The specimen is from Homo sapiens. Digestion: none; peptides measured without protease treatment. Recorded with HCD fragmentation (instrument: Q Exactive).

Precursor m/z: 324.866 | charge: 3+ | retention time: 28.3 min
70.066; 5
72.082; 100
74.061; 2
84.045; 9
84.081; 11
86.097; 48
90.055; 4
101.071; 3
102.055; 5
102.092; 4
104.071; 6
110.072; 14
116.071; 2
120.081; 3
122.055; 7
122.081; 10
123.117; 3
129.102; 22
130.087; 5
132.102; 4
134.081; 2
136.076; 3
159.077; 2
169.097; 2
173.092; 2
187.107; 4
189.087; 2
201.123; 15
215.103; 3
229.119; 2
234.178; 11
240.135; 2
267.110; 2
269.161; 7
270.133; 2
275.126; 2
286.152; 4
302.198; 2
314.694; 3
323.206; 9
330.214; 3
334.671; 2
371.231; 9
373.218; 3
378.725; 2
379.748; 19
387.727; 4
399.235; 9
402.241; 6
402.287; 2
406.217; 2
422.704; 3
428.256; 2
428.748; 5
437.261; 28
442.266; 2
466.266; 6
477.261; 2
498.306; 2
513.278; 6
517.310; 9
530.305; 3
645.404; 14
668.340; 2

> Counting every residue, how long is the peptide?
The peptide is 8 residues long.

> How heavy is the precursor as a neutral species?
Using (m/z − 1.00728) × 3, the mass is 971.576 Da.

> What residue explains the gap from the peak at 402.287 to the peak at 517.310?
The peaks are 115.023 apart, matching aspartate (D) with residue mass 115.027.

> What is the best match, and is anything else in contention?
VDIKDRKV
Probability: 0.99

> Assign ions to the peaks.
72.082 → Imm-V
86.097 → Imm-L/I
437.261 → y7 2+
379.748 → y6 2+
201.123 → internal-DI-CO
645.404 → y5
84.081 → Imm-K-NH3
517.310 → y4
323.206 → y5 2+
371.231 → y6-NH3 2+
428.748 → y7-NH3 2+
187.107 → a2
314.694 → y5-NH3 2+
215.103 → b2
428.256 → b7 2+
402.287 → y3
229.119 → internal-DI